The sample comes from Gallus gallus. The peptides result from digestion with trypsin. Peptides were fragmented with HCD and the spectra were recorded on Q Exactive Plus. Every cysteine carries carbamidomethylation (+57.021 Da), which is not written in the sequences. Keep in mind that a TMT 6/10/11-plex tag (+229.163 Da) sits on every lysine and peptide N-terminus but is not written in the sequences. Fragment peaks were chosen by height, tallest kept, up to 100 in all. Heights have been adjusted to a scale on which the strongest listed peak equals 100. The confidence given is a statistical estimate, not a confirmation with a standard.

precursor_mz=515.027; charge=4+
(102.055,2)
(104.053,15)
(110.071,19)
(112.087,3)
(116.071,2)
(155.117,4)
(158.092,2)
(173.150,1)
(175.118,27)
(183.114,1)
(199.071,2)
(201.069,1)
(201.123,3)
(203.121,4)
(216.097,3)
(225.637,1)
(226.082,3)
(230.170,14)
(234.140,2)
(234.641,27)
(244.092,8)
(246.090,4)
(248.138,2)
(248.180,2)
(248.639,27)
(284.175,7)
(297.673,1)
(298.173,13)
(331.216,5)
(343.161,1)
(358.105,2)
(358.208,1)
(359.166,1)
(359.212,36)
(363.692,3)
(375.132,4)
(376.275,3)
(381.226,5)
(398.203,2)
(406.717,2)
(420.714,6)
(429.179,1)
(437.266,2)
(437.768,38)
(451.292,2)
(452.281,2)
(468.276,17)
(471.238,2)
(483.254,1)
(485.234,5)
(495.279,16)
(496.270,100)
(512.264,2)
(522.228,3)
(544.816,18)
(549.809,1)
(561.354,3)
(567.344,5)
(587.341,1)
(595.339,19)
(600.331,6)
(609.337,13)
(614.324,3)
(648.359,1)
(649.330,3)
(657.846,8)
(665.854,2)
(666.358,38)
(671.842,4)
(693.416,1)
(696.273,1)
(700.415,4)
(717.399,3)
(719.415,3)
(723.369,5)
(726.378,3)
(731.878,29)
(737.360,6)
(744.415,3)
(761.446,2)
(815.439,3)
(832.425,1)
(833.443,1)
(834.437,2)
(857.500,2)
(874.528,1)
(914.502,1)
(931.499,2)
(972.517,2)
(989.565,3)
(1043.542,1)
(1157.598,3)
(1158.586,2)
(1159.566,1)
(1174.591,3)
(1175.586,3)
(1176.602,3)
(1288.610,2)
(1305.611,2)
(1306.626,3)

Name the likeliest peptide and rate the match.
  EHVMNEVDINKDR - 0.99

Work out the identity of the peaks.
496.270 [b2], 437.768 [y5(2+)], 666.358 [y9(2+)], 359.212 [b1], 731.878 [y10(2+)], 248.639 [b2(2+)], 175.118 [y1], 110.071 [imm H], 595.339 [b3], 544.816 [y7(2+)], 468.276 [a2], 495.279 [y6(2+)], 104.053 [imm M], 230.170 [intact tag], 609.337 [y8(2+)], 298.173 [b3(2+)], 657.846 [y9-NH3(2+)], 244.092 [internal NE], 420.714 [b5(2+)], 600.331 [y8-H2O(2+)], 331.216 [a1], 485.234 [b6(2+)], 723.369 [y10-NH3(2+)], 567.344 [a3], 381.226 [y4(2+)], 246.090 [internal MN], 700.415 [internal DINK], 375.132 [internal MNE], 726.378 [b4], 363.692 [b4(2+)], 226.082 [internal NE-H2O], 216.097 [internal NE-CO], 744.415 [y4-NH3], 112.087 [imm R-NH3], 102.055 [imm E], 761.446 [y4], 158.092 [y1-NH3], 857.500 [y5-NH3], 343.161 [internal NEV], 874.528 [y5]

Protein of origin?
Nucleobindin 2 (NUCB2, A0A8V0ZSE1), residues 302 to 314 (not unique: other genes encoding it, 1).

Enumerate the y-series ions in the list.
y1, y4, y5, y6, y7, y8, y9 and y10.

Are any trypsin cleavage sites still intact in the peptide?
Yes; the enzyme missed 1, after K11.